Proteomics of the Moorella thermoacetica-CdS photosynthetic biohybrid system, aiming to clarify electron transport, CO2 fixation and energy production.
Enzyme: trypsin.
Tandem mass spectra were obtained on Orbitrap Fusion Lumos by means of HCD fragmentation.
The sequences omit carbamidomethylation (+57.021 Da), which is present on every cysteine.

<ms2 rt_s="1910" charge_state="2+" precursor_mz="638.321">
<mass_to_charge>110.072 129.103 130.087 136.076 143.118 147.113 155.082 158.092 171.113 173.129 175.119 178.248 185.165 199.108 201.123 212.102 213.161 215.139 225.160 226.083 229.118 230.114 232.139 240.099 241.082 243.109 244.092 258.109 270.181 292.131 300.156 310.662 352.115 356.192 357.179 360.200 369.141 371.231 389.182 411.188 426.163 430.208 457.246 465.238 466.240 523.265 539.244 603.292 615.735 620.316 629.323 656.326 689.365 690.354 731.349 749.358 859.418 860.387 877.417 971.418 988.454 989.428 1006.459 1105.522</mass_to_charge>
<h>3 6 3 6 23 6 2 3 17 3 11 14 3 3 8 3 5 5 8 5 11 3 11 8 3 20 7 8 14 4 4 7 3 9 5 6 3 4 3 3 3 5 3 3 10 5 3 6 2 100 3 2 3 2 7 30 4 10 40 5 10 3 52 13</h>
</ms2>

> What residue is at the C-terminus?
Arginine, i.e. R.

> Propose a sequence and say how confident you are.
1. GLVEQEPYQGR, probability 0.99

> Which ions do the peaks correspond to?
Imm-Y: 136.076
a2: 143.118
y1-NH3: 158.092
b2: 171.113
y1: 175.119
internal LV-CO: 185.165
internal VE-CO: 201.123
internal LV: 213.161
internal VE: 229.118
internal EQ-CO: 230.114
y2: 232.139
internal EQ-H2O: 240.099
internal EQ: 258.109
b3: 270.181
internal YQ: 292.131
y5^2+: 310.662
internal VEQ: 357.179
y3: 360.200
internal PYQ: 389.182
y7-H2O^2+: 430.208
y4: 523.265
y5-NH3: 603.292
y5: 620.316
b6: 656.326
y6-H2O: 731.349
y6: 749.358
y7-NH3: 860.387
y7: 877.417
y8-H2O: 988.454
y8-NH3: 989.428
y8: 1006.459
y9: 1105.522